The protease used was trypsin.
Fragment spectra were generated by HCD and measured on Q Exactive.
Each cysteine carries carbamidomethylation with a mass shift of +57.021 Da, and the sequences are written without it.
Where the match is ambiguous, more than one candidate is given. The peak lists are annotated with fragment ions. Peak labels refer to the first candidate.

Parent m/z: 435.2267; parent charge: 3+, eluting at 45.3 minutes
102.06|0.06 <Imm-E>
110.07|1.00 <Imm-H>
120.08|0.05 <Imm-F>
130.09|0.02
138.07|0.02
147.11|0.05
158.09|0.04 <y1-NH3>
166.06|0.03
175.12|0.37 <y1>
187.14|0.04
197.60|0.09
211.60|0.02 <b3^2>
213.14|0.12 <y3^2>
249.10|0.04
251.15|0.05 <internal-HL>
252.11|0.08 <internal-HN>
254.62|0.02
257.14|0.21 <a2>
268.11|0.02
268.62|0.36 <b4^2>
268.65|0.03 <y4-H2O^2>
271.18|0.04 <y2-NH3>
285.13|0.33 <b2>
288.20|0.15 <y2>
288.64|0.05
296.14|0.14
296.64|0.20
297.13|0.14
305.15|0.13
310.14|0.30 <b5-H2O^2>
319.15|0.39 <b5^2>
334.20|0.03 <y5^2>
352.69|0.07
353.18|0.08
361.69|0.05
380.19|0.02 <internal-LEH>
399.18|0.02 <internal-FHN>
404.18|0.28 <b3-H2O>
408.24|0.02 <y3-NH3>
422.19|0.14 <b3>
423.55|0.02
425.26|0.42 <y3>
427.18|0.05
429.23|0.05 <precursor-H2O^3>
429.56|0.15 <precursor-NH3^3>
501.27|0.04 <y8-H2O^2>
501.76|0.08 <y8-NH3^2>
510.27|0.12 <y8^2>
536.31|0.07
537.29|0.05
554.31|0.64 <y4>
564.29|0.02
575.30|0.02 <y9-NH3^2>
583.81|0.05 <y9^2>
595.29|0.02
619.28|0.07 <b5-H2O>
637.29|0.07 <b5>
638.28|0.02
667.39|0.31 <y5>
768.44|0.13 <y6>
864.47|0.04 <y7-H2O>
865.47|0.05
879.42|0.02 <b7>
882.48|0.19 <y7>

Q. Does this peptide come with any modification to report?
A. No, there is none to report.

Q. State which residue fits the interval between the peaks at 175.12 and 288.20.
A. gap=113.08; residue=leucine or isoleucine (L/I); residue mass=113.08

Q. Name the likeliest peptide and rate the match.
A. HFHNTLEHLR (secure)

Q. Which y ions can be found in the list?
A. y1, y2, y3, y4, y5, y6, y7, y8 and y9.

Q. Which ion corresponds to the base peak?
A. m/z 110.07 corresponds to Imm-H, i.e. the immonium ion of histidine.

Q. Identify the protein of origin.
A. Vacuolar protein sorting-associated protein 35 (VPS35, Q96QK1, Homo sapiens), residues 769 to 778; it is shared, with other genes numbering 14.

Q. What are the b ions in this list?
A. b2, b3, b4, b5 and b7.